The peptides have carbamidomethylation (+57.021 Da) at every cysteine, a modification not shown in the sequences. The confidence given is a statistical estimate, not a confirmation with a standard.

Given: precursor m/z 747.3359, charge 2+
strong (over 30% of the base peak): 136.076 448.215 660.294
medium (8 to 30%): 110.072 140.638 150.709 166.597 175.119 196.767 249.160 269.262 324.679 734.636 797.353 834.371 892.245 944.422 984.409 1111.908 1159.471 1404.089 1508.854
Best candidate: LYDSAFHPDTGDR
Confidence in the match: very likely
PTMs: none | Elemental formula: C65H92N18O23 | Monoisotopic mass: 1492.6583 Da | Intensity explained: 63% | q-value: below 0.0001 | Protein: Sidoreflexin (sfxn2, A0A8C4INY6) | Location: 71-83 | Taxon: Dicentrarchus labrax | Precursor neutral mass: 1492.657 Da
Peak annotations: imm(H) at 110.072, imm(Y) at 136.076, y1 at 175.119, a2 at 249.160, y4 at 448.215, y6 at 660.294, y7 at 797.353, b7 at 834.371, y8 at 944.422

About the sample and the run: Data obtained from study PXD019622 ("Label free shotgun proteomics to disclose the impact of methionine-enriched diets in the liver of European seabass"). The material is from Dicentrarchus labrax. The sample: material: liver; time: 85 days of feeding. The proteins had been digested by trypsin. Which instrument? Q Exactive.